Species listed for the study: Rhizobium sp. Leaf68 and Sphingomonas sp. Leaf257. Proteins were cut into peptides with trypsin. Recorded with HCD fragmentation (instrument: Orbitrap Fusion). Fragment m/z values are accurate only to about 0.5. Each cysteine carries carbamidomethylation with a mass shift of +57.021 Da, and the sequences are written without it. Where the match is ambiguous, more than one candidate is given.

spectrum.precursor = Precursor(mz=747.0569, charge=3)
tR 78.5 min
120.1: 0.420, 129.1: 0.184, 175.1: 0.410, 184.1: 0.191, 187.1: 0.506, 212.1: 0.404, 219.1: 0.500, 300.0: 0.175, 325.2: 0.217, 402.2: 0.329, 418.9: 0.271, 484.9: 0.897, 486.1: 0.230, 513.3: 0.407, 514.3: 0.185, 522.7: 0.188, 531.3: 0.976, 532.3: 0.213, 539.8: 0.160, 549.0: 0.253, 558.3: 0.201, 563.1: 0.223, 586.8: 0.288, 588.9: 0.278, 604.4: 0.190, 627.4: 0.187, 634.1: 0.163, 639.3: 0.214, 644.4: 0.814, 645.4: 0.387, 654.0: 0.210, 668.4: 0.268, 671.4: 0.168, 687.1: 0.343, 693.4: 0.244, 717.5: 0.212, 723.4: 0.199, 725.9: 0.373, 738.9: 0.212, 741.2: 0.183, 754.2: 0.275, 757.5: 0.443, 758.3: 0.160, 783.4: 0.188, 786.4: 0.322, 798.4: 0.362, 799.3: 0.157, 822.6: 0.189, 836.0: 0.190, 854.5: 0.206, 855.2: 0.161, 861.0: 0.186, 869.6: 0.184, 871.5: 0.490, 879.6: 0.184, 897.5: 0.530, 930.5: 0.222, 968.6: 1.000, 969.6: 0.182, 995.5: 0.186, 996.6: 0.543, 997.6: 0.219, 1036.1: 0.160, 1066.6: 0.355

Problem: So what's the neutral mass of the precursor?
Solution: 2238.149 Da. Working: subtract the proton mass 1.00728 from the m/z, then multiply by 3.

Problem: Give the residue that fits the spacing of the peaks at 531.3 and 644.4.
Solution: Gap: 113.1 | Match: leucine or isoleucine (L/I) | Residue mass: 113.1

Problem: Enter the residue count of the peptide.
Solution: Its length is 19 residues.

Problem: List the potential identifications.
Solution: VFGDIHEVVQM[Oxidation]PNLIEVQR
Estimated probability: 99%

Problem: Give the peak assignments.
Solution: {"y1 +R": 175.1, "y3 +VQ": 402.2, "y4 +E": 531.3, "y5 +I": 644.4, "y6 +L": 757.5, "y7 +N": 871.5, "y8 +P": 968.6, "y8++": 484.9, "y9++ +M[Oxidation]": 558.3, "b8": 897.5, "b10++ +VQ": 563.1, "b15++": 855.2, "a2": 219.1, "y5-NH3 or b11-H2O++": 627.4, "b7 or b14++": 798.4, "y14++ or y7-NH3": 854.5, "precursor-H2O+++": 741.2, "imm(F)": 120.1, "y5 isotope": 645.4, "y6 isotope": 758.3, "y8 isotope": 969.6}

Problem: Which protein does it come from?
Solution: DNA-directed RNA polymerase subunit beta (rpoB, A0ABU5LLR7, Sphingomonas sanguinis), residues 27 to 45; it is shared, with other genes numbering 1.

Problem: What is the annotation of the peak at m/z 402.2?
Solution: The ion y3 accounts for m/z 402.2: the last 3 residues (VQR), charge 1+.

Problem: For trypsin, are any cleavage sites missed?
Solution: It has none.

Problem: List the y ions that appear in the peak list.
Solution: y1, y3, y4, y5, y6, y7, y8 and y9.